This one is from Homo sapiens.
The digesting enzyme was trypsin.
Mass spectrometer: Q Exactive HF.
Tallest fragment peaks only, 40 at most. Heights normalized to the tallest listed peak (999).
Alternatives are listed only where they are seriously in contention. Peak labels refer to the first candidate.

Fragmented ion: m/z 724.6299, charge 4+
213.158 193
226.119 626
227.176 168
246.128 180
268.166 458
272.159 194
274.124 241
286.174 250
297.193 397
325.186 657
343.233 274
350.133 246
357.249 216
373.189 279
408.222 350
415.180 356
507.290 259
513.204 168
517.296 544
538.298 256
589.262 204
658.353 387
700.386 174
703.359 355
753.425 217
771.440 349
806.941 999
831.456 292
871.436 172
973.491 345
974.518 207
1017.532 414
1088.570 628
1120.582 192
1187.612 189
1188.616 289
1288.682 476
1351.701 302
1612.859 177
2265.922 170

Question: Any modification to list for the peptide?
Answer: Yes. On the peptide: carbamidomethylation on C5.

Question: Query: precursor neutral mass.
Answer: 2894.490 Da, i.e. (m/z − 1.00728) × 4.

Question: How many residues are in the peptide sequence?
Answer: Peptide length = 27 residues.

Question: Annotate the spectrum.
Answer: y3 +PVK = 343.233, y5 +SS = 517.296, y7 +AD = 703.359, y8 +K = 831.456, y9 +W = 1017.532, y10 +A = 1088.570, y12 +TV = 1288.682, y16 = 1612.859, y16^2 = 806.941, y16^3 = 538.298, b3 +ATL = 286.174, b6 +VC[+57.0215]L = 658.353, b7 +I = 771.440, b9 +SD = 973.491, b3-H2O = 268.166, b7-H2O = 753.425, internal LV = 213.158, internal PGA = 226.119, internal LI = 227.176, internal C[+57.0215]L-CO = 246.128, internal AVT = 272.159, internal C[+57.0215]L = 274.124, internal PGAV = 325.186, internal SDF = 350.133, internal LVC[+57.0215] = 373.189

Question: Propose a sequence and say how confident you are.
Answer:
  ATLVC[+57.0215]LISDFYPGAVTVAWKADSSPVK [confident, 99%]

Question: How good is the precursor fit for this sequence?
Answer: We calculate m/z 724.6295, so the error is +0.6 ppm.

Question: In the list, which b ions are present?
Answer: b3, b6, b7 and b9.

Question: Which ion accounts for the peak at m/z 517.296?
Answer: The signal at m/z 517.296 is annotated y5: the last 5 residues (SSPVK), charge 1+.